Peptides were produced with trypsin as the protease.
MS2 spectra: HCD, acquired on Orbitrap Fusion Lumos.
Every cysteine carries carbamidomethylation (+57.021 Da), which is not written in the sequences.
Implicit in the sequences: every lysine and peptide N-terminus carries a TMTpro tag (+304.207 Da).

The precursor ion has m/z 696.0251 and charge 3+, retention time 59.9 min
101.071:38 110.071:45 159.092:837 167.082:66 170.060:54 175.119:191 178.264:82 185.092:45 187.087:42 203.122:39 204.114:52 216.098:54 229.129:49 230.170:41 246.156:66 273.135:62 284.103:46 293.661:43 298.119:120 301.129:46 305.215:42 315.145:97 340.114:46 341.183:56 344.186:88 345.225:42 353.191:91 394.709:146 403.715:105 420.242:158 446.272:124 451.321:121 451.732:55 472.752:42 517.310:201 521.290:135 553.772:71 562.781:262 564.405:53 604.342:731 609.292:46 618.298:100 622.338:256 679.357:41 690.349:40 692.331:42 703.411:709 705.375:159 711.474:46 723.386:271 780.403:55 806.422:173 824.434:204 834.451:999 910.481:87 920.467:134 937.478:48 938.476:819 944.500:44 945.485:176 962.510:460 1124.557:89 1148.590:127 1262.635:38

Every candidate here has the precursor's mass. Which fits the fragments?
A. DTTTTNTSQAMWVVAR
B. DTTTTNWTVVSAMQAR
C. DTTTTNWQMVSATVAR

Select C (DTTTTNWQMVSATVAR). The number of matched b and y ions is 11 for A, 12 for B and 18 for C.

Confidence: 99%
Matched peaks:
101.071  imm Q
159.092  imm W
175.119  y1
216.098  internal-TN
229.129  y2-17
246.156  y2
273.135  internal-NW-28
301.129  internal-NW
305.215  cleaved tag
315.145  internal-WQ
345.225  y3
420.242  b1
446.272  y4
472.752  y9-18^2
517.310  y5
521.290  b2
604.342  y6
622.338  b3
690.349  p-17^3
703.411  y7
705.375  b4-18
723.386  b4
806.422  b5-18
824.434  b5
834.451  y8
910.481  a6
920.467  b6-18
938.476  b6
944.500  y9-18
945.485  y9-17
962.510  y9
1124.557  b7
1148.590  y10
1262.635  y11